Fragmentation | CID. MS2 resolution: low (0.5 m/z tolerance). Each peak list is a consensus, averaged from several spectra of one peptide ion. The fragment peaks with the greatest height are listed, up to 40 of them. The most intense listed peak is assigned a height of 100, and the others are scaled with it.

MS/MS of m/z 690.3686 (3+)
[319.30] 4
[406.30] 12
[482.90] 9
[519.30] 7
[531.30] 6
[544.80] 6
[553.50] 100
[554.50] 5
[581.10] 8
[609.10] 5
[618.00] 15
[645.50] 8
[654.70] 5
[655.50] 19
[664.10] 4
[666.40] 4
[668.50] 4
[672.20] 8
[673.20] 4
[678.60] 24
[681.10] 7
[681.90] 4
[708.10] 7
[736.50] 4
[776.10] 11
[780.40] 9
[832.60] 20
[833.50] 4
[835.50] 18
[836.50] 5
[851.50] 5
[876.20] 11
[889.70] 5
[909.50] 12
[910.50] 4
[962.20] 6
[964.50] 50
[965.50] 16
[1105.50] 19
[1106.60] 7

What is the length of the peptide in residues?
Its length is 19 residues.

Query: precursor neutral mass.
2068.084 Da; that is (m/z − 1.00728) times 3.

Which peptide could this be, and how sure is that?
IASHVDLVEPVENFISTAK (high, 99%)

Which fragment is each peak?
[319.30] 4 y3
[406.30] 12 y4
[482.90] 9 b9^2
[519.30] 7 y5
[531.30] 6 b10^2
[544.80] 6 unknown
[553.50] 100 y10^2
[554.50] 5 unknown
[581.10] 8 b11^2
[609.10] 5 unknown
[618.00] 15 y11^2
[645.50] 8 b12^2
[654.70] 5 unknown
[655.50] 19 unknown
[664.10] 4 unknown
[666.40] 4 y6
[668.50] 4 unknown
[672.20] 8 unknown
[673.20] 4 unknown
[678.60] 24 unknown
[681.10] 7 unknown
[681.90] 4 unknown
[708.10] 7 unknown
[736.50] 4 b7
[776.10] 11 b14^2
[780.40] 9 y7
[832.60] 20 b15^2
[833.50] 4 unknown
[835.50] 18 b8
[836.50] 5 b8+i
[851.50] 5 unknown
[876.20] 11 b16^2
[889.70] 5 unknown
[909.50] 12 y8
[910.50] 4 y8+i
[962.20] 6 b18^2
[964.50] 50 b9
[965.50] 16 b9+i
[1105.50] 19 y10
[1106.60] 7 y10+i

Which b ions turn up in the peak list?
b7, b8, b9, b10, b11, b12, b14, b15, b16 and b18.

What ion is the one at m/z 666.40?
Ion y6 is the peak at m/z 666.40: the last 6 residues (FISTAK), charge 1+.

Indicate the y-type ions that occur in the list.
y3, y4, y5, y6, y7, y8, y10 and y11.

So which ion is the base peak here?
Ion: y10^2. m/z: 553.50. Corresponds to the last 10 residues (PVENFISTAK), charge 2+.